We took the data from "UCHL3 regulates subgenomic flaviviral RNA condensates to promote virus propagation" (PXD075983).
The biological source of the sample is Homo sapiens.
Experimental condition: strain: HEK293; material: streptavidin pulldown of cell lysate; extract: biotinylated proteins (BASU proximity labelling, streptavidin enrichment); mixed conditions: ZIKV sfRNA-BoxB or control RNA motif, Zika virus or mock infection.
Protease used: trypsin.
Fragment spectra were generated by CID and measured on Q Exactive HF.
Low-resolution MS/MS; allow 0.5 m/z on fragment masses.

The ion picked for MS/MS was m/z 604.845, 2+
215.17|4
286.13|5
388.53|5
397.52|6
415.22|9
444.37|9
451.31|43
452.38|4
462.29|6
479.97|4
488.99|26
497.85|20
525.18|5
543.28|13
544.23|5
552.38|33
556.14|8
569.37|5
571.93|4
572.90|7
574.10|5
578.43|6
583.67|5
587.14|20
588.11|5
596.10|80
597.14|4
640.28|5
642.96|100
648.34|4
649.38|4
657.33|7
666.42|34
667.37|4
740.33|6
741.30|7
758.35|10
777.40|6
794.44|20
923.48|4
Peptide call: TLAEQNTK[+304.2071]
Match probability: 0.99
Mods: a TMTpro tag on K8
Cleavages seen: 6 of 7
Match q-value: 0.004
From protein: Zinc finger protein 638 (ZNF638, Q14966)
Protein's organism: Homo sapiens
Observed mass: 1207.675 Da
Order not fixed by the main ion series: T1-L2
Fragment ions:
y1: 451.31
y2: 552.38
y3: 666.42
y4: 794.44
y5: 923.48
y5 2+: 462.29
y6 2+: 497.85
b2: 215.17
b3: 286.13
b4: 415.22
b5: 543.28
b6: 657.33
b7: 758.35
y3-H2O: 648.34
y3-NH3: 649.38
y4-NH3: 777.40
y6-H2O 2+: 488.99
b5-H2O: 525.18
b6-NH3: 640.28
b7-H2O: 740.33
b7-NH3: 741.30
prec-H2O 2+: 596.10
y1 M+1: 452.38
b5 M+1: 544.23
y3 M+1: 667.37